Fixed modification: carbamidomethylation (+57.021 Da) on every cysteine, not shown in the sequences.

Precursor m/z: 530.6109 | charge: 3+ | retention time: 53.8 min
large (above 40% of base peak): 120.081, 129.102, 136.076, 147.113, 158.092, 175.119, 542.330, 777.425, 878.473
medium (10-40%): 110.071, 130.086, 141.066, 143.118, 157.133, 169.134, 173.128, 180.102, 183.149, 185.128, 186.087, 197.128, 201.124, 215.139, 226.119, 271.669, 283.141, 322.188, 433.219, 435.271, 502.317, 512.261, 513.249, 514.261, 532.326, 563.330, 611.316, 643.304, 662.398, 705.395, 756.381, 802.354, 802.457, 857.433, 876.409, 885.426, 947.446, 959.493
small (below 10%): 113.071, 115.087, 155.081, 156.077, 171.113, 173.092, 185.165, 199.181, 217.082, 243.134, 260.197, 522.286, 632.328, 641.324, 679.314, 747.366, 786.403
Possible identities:
1) RIEDELEYPGQIK (confidence 99%)
Modified residues: none | Chemical formula: C70H112N18O24 | Calculated monoisotopic mass: 1588.8097 Da | Error: +0.7 ppm | Precursor neutral mass: 1588.811 Da
What each peak is:
m/z 147.113: y1
m/z 260.197: y2
m/z 542.330: y5
m/z 271.669: y5²⁺
m/z 705.395: y6
m/z 514.261: b4
m/z 643.304: b5
m/z 756.381: b6
m/z 885.426: b7
m/z 129.102: y1-H2O
m/z 130.086: y1-NH3
m/z 857.433: a7
m/z 283.141: internal PGQ
m/z 136.076: Y immonium

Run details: Enzyme: trypsin. Instrument = Orbitrap Exploris 480; fragmentation = HCD.